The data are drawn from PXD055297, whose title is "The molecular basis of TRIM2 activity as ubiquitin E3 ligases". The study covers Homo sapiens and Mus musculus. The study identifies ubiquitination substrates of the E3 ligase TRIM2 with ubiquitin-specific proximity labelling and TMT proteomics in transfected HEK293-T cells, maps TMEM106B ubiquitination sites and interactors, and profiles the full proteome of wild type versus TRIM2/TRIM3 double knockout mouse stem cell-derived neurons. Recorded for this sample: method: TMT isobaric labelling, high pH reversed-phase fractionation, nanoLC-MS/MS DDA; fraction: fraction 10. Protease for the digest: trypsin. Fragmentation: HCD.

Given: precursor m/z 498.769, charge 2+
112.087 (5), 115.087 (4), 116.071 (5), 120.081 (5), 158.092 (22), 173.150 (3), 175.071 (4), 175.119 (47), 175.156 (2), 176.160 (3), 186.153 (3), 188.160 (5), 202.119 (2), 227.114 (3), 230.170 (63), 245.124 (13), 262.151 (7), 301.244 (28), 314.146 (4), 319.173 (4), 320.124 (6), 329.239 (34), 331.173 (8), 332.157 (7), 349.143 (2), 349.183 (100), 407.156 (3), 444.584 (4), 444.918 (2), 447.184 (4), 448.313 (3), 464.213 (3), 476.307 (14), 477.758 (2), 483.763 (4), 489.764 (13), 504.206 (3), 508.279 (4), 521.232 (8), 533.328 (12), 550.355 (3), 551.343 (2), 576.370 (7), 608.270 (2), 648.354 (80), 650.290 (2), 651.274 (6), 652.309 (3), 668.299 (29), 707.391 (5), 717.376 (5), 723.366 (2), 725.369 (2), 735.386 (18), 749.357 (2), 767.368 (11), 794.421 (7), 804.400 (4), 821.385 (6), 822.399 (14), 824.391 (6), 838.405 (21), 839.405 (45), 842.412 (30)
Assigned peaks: 175.12 (y1 +R) | 262.15 (y2 +S) | 349.18 (y3 +S) | 464.21 (y4 +D) | 521.23 (y5 +G) | 668.30 (y6 +F) | 329.24 (b1 +[TMT6plex]-V) | 476.31 (b2 +F) | 533.33 (b3 +G) | 648.35 (b4 +D) | 735.39 (b5 +S) | 158.09 (y1-17) | 245.12 (y2-17) | 331.17 (y3-18) | 332.16 (y3-17) | 447.18 (y4-17) | 504.21 (y5-17) | 650.29 (y6-18) | 651.27 (y6-17) | 717.38 (b5-18) | 301.24 (a1) | 448.31 (a2) | 707.39 (a5) | 489.76 (prec-18^2) | 175.07 (internal SS) | 320.12 (internal FGD) | 407.16 (internal FGDS) | 112.09 (Imm-R-17) | 120.08 (Imm-F) | 230.17 (tag ion)
Rank 1: [TMT6plex]-VFGDSSR
Confidence: 99%
Modified residues: a TMT 6/10/11-plex tag on the N-terminus; Elemental formula: C40[13C]4H70N11[15N]O14; Monoisotopic mass: 995.5239 Da; Intensity explained: 71%; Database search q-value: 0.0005; Measured neutral mass: 995.523 Da; Order not fixed by the main ion series: none